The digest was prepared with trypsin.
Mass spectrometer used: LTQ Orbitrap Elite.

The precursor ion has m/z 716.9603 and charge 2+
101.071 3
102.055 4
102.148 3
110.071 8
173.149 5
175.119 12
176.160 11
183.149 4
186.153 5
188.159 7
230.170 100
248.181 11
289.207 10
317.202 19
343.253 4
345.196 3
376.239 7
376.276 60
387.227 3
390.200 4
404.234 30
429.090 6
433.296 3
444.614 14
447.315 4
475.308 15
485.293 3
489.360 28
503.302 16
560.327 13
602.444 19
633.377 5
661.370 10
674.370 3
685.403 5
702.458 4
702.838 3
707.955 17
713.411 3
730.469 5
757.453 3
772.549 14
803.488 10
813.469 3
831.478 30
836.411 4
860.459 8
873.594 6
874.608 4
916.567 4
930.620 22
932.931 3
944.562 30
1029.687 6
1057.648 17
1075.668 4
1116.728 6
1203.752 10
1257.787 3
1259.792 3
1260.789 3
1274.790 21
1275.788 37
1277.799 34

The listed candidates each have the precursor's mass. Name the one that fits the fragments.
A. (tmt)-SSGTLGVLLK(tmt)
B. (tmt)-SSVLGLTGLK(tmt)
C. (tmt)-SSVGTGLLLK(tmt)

Candidate C, (tmt)-SSVGTGLLLK(tmt). Matched ions (b and y): 10 for A, 10 for B and 16 for C.

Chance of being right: 0.99
Peak annotations: 230.17 [intact tag] | 376.28 [y1] | 404.23 [b2] | 831.48 [b7] | 944.56 [b8] | 489.36 [y2] | 930.62 [y7] | 602.44 [y3] | 317.20 [b1] | 707.96 [precursor-H2O^2] | 1057.65 [b9] | 503.30 [b3] | 475.31 [a3] | 772.55 [y5] | 560.33 [b4] | 803.49 [a7] | 289.21 [a1] | 661.37 [b5] | 376.24 [a2] | 1116.73 [y9] | 873.59 [y6] | 1029.69 [y8] | 633.38 [a5] | 916.57 [a8] | 485.29 [b3-H2O] | 813.47 [b7-H2O]